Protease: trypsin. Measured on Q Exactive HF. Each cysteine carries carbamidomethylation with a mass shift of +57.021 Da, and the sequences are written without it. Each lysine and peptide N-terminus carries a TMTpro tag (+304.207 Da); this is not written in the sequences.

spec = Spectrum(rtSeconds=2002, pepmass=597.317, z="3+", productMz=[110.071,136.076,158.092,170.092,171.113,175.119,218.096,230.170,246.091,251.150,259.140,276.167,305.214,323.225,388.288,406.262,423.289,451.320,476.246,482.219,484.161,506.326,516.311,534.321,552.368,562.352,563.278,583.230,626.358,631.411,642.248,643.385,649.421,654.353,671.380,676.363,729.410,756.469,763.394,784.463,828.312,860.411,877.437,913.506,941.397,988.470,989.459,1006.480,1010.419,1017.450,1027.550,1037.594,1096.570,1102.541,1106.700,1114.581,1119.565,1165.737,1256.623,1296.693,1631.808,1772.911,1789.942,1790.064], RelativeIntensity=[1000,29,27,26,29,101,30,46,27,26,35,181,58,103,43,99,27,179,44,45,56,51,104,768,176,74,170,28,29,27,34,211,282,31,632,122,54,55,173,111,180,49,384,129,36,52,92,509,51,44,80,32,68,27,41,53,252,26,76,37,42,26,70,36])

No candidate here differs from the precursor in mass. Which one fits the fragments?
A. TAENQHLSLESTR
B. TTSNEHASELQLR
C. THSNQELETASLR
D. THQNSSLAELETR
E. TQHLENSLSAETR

TQHLENSLSAETR (E). b and y ions matched to peaks: 3 for A, 2 for B, 4 for C, 5 for D and 17 for E.

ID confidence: 99%
Ion assignments:
110.071,imm(H)
158.092,y1-NH3
175.119,y1
251.150,HL internal
259.140,y2-NH3
276.167,y2
305.214,intact tag
406.262,b1
476.246,y4
506.326,a2
516.311,b2-H2O
534.321,b2
563.278,y5
643.385,a3
654.353,b3-NH3
671.380,b3
676.363,y6
756.469,a4
763.394,y7
784.463,b4
860.411,y8-NH3
877.437,y8
913.506,b5
988.470,y9-H2O
989.459,y9-NH3
1006.480,y9
1027.550,b6
1096.570,b7-H2O
1102.541,y10-NH3
1114.581,b7
1119.565,y10
1256.623,y11
1296.693,b9-H2O
1789.942,precursor